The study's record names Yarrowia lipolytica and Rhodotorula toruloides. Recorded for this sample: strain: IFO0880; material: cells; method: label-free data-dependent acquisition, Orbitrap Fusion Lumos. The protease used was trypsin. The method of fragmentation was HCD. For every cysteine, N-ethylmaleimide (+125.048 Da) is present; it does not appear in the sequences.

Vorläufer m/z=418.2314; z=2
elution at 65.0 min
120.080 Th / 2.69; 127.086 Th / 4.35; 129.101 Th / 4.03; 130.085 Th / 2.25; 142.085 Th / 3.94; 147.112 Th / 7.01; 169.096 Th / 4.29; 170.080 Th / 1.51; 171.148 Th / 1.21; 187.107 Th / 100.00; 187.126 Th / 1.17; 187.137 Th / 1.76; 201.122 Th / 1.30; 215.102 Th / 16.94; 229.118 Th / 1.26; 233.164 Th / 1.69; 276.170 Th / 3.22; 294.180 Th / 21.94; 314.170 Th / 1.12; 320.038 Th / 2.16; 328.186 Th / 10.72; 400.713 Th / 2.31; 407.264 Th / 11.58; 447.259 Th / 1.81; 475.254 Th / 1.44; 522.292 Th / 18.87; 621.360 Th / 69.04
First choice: DVVDIFK
Chance of being right: 0.99
PTMs: none
Monoisotopic mass: 834.4487 Da
Mass error: -0.6 ppm
Share of listed intensity explained: 91%
Neutral mass: 834.448 Da
Order not shown by the fragments: D1-V2
Marked peaks: y1 +K = 147.112; y2 +F = 294.180; y3 +I = 407.264; y4 +D = 522.292; y5 +V = 621.360; b2 +DV = 215.102; b3 +V = 314.170; y1-H2O = 129.101; y1-NH3 = 130.085; y2-H2O = 276.170; a2 = 187.107; int DI-CO = 201.122; int DI = 229.118; int VDI = 328.186; int VDIF = 475.254; F immonium = 120.080